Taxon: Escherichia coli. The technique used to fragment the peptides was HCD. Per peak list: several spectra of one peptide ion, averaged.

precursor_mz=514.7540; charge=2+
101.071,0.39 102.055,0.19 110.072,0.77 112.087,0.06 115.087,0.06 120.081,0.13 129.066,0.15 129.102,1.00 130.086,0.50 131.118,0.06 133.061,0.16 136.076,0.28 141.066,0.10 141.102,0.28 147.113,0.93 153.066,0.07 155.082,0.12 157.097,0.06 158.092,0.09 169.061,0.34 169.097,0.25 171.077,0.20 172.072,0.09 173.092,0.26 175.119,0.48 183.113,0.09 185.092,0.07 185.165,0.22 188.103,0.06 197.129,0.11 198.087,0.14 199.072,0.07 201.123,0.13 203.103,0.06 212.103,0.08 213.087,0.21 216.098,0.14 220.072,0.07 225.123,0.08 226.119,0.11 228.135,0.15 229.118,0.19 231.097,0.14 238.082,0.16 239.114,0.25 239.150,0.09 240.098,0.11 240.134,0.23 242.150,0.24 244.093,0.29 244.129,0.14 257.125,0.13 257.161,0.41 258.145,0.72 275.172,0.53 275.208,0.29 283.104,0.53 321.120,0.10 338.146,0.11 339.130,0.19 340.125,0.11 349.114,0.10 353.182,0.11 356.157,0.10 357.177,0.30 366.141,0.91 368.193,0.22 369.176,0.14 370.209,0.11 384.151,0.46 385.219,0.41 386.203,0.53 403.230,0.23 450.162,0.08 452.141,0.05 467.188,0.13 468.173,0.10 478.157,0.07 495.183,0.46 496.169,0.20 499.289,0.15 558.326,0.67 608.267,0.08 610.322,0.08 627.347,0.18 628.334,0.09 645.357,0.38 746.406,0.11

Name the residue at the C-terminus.
K (lysine).

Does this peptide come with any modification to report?
Yep: cyclisation to pyroglutamate on Q1.

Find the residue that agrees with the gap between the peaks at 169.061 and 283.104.
Delta = 114.043; match: asparagine (N) (residue mass 114.043).

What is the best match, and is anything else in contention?
Q[Gln->pyro-Glu]GNTELQQK [99%]

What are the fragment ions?
y1+ +K	147.11
y2+ +Q	275.17
y3+ +Q	403.23
y5+ +EL	645.36
y6+ +T	746.41
b2+ +Q[Gln->pyro-Glu]G	169.06
b3+ +N	283.10
b4+ +T	384.15
y1-H2O+	129.10
y1-NH3+	130.09
y2-H2O+	257.16
y2-NH3+	258.15
y3-H2O+	385.22
y3-NH3+	386.20
y4-NH3+	499.29
y5-H2O+	627.35
y5-NH3+	628.33
b4-H2O+	366.14
b5-H2O+	495.18
b5-NH3+	496.17
b6-H2O+	608.27
a2+	141.07
a4+	356.16
LQQ internal	370.21
Q immonium	101.07
E immonium	102.06

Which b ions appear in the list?
b2, b3 and b4.

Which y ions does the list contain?
y1, y2, y3, y5 and y6.

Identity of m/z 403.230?
The ion observed at m/z 403.230 is y3+. It represents the last 3 residues (QQK), charge 1+.